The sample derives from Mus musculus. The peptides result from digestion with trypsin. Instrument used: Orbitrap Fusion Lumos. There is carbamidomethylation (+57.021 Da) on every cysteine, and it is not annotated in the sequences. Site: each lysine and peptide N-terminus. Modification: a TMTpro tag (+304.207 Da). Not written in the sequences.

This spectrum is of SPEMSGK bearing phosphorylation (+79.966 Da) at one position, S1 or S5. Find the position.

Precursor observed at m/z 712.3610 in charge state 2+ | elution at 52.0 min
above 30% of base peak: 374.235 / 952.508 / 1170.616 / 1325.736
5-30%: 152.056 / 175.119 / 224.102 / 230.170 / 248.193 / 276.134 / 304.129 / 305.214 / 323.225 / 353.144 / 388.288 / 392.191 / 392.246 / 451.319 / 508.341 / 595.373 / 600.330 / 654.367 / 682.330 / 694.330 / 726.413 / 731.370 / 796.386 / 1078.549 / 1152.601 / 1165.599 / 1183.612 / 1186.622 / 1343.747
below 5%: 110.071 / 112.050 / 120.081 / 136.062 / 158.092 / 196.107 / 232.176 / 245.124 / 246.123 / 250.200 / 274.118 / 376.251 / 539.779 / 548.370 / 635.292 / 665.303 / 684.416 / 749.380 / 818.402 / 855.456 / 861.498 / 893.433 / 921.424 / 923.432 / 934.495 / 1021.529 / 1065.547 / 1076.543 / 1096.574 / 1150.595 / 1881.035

The signal assigned to y3 at 595.373, y4 at 726.413 and y6 at 952.508 is compatible with S1 and not with S5. Modification site S1, peptide S(ph)PEMSGK.

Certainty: 0.99
Ion assignments: 952.508 (y6); 595.373 (y3); 305.214 (cleaved tag); 451.319 (y1); 726.413 (y4); 508.341 (y2); 600.330 (b3-H3PO4); 731.370 (b4-H3PO4); 855.456 (y5); 818.402 (b5-H3PO4); 934.495 (y6-H2O)